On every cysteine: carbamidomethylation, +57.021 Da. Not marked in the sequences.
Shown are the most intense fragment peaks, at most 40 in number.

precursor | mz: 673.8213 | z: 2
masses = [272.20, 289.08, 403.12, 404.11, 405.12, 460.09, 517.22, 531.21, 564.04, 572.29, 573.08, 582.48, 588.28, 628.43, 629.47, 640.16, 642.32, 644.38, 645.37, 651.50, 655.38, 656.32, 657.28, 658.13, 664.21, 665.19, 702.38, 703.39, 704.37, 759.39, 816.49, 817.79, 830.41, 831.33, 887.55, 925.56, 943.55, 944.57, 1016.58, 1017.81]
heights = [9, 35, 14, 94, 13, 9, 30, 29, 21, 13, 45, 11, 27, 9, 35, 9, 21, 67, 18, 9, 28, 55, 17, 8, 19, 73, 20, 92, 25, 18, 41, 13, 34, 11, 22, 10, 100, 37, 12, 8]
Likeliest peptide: AMQEAIDAIN[+0.9840]NR - 85%; alternatively AMQEAIDAINN[+0.9840]R - 15%
Chemical formula: C54H91N17O21S
Monoisotopic mass: 1345.6296 Da
Bonds covered: 9 of 11
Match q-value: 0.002
Protein: Kinesin-like protein KIF21B (Kif21b, Q9QXL1)
Protein's organism: Mus musculus
Residues whose order the peaks leave open: A1-M2, N11-R12
Peaks accounted for for the leading candidate:
* 289.08 = y2
* 404.11 = y3
* 517.22 = y4
* 588.28 = y5
* 703.39 = y6
* 816.49 = y7
* 887.55 = y8
* 1016.58 = y9
* 573.08 = y10^2+
* 460.09 = b4
* 531.21 = b5
* 644.38 = b6
* 759.39 = b7
* 830.41 = b8
* 943.55 = b9
* 272.20 = y2-NH3
* 925.56 = b9-H2O
* 665.19 = precursor-H2O^2+
* 405.12 = y3 isotope
* 645.37 = b6 isotope
* 704.37 = y6 isotope
* 831.33 = b8 isotope
* 944.57 = b9 isotope

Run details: Organism of origin: Mus musculus. Sample details: material: brain cortex; time: embryonic day 18. The proteins had been digested by trypsin. Fragmentation was carried out by CID, with Orbitrap Exploris 480 as the instrument. Low-resolution MS/MS; allow 0.5 m/z on fragment masses.